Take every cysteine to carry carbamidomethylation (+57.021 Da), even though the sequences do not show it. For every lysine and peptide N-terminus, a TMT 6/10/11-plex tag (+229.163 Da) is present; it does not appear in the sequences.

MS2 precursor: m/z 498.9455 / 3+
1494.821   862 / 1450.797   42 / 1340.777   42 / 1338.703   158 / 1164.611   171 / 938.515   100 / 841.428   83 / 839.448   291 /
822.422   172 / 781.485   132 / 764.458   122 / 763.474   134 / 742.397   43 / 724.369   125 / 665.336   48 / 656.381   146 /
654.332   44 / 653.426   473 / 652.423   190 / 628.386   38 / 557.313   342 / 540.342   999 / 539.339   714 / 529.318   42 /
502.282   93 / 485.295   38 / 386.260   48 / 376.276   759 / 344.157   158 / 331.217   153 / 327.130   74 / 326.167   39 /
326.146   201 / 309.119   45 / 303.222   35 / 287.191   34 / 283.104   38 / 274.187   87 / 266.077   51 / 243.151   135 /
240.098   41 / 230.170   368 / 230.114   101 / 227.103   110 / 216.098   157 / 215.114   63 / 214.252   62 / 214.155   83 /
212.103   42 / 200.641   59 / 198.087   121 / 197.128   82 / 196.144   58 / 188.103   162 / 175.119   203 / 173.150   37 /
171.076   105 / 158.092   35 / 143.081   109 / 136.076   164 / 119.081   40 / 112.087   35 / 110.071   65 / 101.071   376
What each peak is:
y(1): 175.119
y(4): 485.295
y(4)++: 243.151
y(7): 742.397
y(8): 839.448
y(9): 938.515
b(1): 331.217
b(3): 557.313
b(4): 656.381
b(10): 1164.611
y(1)-NH3: 158.092
y(6)-NH3: 654.332
y(8)-NH3: 822.422
a(1): 303.222
a(3): 529.318
a(4): 628.386
parent: 1494.821
R-NH3 immonium: 112.087
intact tag: 230.170
Possible identities:
1. TPEVPAGEGPRR	99%
Formula: C61[13C]4H108N19[15N]O20 | Precursor error: -0.4 ppm | Matched intensity: 32% | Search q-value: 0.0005 | Organism: Homo sapiens | Residues whose order the peaks leave open: P2-E3, A6-E8, G9-P10

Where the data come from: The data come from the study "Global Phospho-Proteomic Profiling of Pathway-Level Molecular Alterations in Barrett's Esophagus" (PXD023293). Taxonomy: Homo sapiens. Experimental condition: material: esophageal biopsy; multiplexed: Barrett's esophagus, paired adjacent normal and non-Barrett's control biopsies. The proteins were cleaved with trypsin. MS used: Q Exactive HF-X. Fragments with a clear isotope pattern were recalculated as singly charged ions.